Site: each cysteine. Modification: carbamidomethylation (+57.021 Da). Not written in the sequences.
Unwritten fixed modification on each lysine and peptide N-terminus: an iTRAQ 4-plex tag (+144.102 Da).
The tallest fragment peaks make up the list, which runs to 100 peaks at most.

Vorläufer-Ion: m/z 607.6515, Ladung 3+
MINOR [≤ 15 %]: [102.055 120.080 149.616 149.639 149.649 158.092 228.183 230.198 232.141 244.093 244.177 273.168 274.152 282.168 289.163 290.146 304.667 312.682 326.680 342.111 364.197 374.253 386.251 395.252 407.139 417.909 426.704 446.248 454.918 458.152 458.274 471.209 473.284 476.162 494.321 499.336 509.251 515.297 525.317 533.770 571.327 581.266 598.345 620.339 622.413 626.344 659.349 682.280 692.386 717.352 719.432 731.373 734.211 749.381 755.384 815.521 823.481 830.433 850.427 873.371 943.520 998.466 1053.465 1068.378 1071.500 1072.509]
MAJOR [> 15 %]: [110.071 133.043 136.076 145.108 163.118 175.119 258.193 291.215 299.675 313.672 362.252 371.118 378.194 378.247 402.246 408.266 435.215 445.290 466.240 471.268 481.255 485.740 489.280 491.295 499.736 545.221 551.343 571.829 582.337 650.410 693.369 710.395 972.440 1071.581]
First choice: GSLSHENEIQGFSK
Confidence: near certain, 99%
Bond coverage: 12 of 13
Labelled peaks:
291.215 y1
378.247 y2
525.317 y3
582.337 y4
710.395 y5
823.481 y6
289.163 b2
402.246 b3
489.280 b4
626.344 b5
313.672 b5^2
755.384 b6
378.194 b6^2
435.215 b7^2
998.466 b8
499.736 b8^2
692.386 y5-18
693.369 y5-17
471.268 b4-18
304.667 b5-18^2
426.704 b7-17^2
374.253 a3
598.345 a5
102.055 E immonium
110.071 H immonium
120.080 F immonium
145.108 intact tag

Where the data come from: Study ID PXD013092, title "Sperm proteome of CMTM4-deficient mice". Species of origin: Mus musculus. Sample details: material: sperm; itraq mix: Cmtm4 knockout and wild type. The protein sample was treated with trypsin for digestion. Instrument | Q Exactive.